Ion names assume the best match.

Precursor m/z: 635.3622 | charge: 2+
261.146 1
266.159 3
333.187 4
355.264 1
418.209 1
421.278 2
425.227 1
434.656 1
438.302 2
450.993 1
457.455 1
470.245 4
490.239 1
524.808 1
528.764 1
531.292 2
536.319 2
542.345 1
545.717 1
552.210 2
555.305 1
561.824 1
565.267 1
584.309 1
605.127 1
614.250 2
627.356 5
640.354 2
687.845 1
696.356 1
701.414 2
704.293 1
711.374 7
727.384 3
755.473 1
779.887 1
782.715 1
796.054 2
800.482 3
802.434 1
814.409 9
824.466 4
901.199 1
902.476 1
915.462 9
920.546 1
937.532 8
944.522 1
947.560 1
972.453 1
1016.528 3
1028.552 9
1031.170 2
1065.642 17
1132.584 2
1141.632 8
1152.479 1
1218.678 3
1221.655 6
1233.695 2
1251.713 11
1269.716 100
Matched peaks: 333.187 (y2 +KW) | 470.245 (y3 +H) | 640.354 (y5 +AV) | 727.384 (y6 +S) | 814.409 (y7 +S) | 915.462 (y8 +T) | 1028.552 (y9 +L) | 1141.632 (y10 +L) | 355.264 (b3 +KLL) | 701.414 (b7) | 800.482 (b8 +V) | 937.532 (b9 +H) | 1065.642 (b10 +K) | 438.302 (b4-H2O) | 920.546 (b9-NH3) | 524.808 (b10-NH3++) | 1269.716 (p)
Best candidate: KLLTSSAVHKW
Assignment confidence: 0.99
Could also be: none
Theoretical neutral mass: 1268.7241 Da; Mass error: -11.2 ppm; Bond coverage: 10 of 10; Source protein: Ubiquitin carboxyl-terminal hydrolase 24 (USP24, Q9UPU5); Taxon: Homo sapiens; Neutral mass: 1268.710 Da; Residues whose order the peaks leave open: none

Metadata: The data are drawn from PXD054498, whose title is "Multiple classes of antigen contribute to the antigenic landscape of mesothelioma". Source species: Homo sapiens. Experimental condition: material: pleural effusion cells; clinical group: epithelioid malignant pleural mesothelioma; extract: HLA class I peptides (W6/32 immunoprecipitation). These are peptides measured without any protease digest. Instrument of acquisition: Bruker Daltonics timsTOF series.